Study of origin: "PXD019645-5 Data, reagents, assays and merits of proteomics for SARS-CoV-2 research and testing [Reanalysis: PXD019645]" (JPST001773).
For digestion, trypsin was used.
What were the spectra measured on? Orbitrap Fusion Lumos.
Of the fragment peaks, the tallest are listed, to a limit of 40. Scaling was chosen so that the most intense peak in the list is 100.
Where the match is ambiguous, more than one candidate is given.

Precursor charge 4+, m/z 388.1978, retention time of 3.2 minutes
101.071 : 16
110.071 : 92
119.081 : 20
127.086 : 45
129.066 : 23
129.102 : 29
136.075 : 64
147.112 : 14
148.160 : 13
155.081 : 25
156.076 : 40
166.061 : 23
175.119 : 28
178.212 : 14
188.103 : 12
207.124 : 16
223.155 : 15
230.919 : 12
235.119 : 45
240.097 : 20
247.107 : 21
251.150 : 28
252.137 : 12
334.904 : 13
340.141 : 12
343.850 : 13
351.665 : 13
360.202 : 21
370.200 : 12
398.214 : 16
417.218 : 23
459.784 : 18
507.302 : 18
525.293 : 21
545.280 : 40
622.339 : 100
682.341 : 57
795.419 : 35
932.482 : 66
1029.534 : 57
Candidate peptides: {"TQQYPHLHQQNR": "almost certain, 98%"}
PTMs: none
Elemental formula: C66H100N24O20
Monoisotopic mass: 1548.7546 Da
Precursor error: +4.8 ppm
Bonds covered: 7 of 11
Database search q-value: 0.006
Fragment annotation:
101.071 : 16 [Imm-Q]
110.071 : 92 [Imm-H]
119.081 : 20 [unknown]
127.086 : 45 [unknown]
129.066 : 23 [unknown]
129.102 : 29 [unknown]
136.075 : 64 [Imm-Y]
147.112 : 14 [unknown]
148.160 : 13 [unknown]
155.081 : 25 [unknown]
156.076 : 40 [unknown]
166.061 : 23 [unknown]
175.119 : 28 [y1]
178.212 : 14 [unknown]
188.103 : 12 [unknown]
207.124 : 16 [internal PH-28]
223.155 : 15 [internal HL-28]
230.919 : 12 [unknown]
235.119 : 45 [internal PH]
240.097 : 20 [unknown]
247.107 : 21 [unknown]
251.150 : 28 [internal HL]
252.137 : 12 [unknown]
334.904 : 13 [unknown]
340.141 : 12 [unknown]
343.850 : 13 [y8(3+)]
351.665 : 13 [unknown]
360.202 : 21 [unknown]
370.200 : 12 [unknown]
398.214 : 16 [y6(2+)]
417.218 : 23 [y3]
459.784 : 18 [unknown]
507.302 : 18 [unknown]
525.293 : 21 [unknown]
545.280 : 40 [y4]
622.339 : 100 [unknown]
682.341 : 57 [y5]
795.419 : 35 [y6]
932.482 : 66 [y7]
1029.534 : 57 [y8]